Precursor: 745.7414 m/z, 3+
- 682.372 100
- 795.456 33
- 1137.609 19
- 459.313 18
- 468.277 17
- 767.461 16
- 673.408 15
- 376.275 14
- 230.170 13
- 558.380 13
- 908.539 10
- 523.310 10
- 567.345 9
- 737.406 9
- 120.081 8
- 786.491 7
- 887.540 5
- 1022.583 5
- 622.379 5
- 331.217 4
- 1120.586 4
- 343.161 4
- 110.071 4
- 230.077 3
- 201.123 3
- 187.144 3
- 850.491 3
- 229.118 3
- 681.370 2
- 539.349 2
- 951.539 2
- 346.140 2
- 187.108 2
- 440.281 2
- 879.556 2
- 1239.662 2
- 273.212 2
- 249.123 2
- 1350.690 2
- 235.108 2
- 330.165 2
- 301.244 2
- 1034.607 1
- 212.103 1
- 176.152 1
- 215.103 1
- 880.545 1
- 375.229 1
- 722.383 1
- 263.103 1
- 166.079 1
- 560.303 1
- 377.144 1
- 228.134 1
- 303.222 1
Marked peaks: 110.07 imm(H) | 120.08 imm(F) | 187.11 internal VD-CO | 201.12 internal DI-CO | 215.10 internal VD | 228.13 internal LN | 229.12 internal DI | 230.08 internal ND | 230.17 tag ion | 235.11 internal DF-CO | 249.12 internal FT | 263.10 internal DF | 303.22 a1 | 330.17 internal TLD | 331.22 b1 | 343.16 internal LND | 376.28 y1 | 377.14 internal NDF | 440.28 a2 | 459.31 y2-CH4SO | 468.28 b2 | 523.31 y2 | 539.35 a3 | 558.38 y3-CH4SO | 560.30 b8-H2O(2+) | 567.35 b3 | 622.38 y3 | 673.41 y4-CH4SO | 682.37 b4 | 737.41 y4 | 767.46 a5 | 786.49 y5-CH4SO | 795.46 b5 | 850.49 y5 | 880.55 a6 | 887.54 y6-CH4SO | 908.54 b6 | 951.54 y6 | 1022.58 b7 | 1034.61 y7-CH4SO | 1120.59 b8-NH3 | 1137.61 b8
Peptide call: [+229.1629]-THVDILNDFTLDVM[+15.9949]K[+229.1629]
Probability: 99%
Modified residues: a TMT 6/10/11-plex tag on the N-terminus, oxidation on M14 and a TMT 6/10/11-plex tag on K15
Chemical formula: C94[13C]8H165N21[15N]2O30S
Precursor error: +0.1 ppm
Explained intensity: 94%
Protein: Uridine 5'-monophosphate synthase (UMPS, P11172)
Neutral mass: 2234.202 Da

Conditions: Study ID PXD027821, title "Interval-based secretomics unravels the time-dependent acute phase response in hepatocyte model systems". Derived from Homo sapiens. Experimental condition: material: secretome (cell culture supernatant). Proteins were subjected to digestion with trypsin. Instrument = Q Exactive.